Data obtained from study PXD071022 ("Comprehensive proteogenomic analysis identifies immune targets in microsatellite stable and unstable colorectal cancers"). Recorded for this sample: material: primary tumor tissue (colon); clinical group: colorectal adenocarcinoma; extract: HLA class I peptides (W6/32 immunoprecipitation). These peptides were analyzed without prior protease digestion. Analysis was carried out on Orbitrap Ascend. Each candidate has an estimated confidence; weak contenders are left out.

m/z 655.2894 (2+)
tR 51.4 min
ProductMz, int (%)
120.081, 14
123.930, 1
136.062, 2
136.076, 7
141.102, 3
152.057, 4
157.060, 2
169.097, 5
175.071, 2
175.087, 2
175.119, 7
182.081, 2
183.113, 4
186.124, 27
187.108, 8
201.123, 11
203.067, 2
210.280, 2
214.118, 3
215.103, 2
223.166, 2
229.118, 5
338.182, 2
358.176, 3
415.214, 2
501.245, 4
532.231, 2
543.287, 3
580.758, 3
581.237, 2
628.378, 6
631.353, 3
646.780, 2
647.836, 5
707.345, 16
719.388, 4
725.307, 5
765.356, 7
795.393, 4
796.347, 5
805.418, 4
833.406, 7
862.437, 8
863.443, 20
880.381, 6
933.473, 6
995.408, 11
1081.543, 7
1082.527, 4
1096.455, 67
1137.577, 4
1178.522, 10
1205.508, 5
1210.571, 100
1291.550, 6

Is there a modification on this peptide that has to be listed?
No, there is none to report.

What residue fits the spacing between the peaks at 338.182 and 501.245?
The separation is 163.063, consistent with tyrosine (Y) at residue mass 163.063.

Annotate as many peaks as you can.
175.119: y1
338.182: y2
501.245: y3
765.356: y5
880.381: y6
995.408: y7
1096.455: y8
214.118: b2
186.124: a2
646.780: p-NH3++
136.076: Imm-Y

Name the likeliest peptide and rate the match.
NVTDDTYYYR [99%]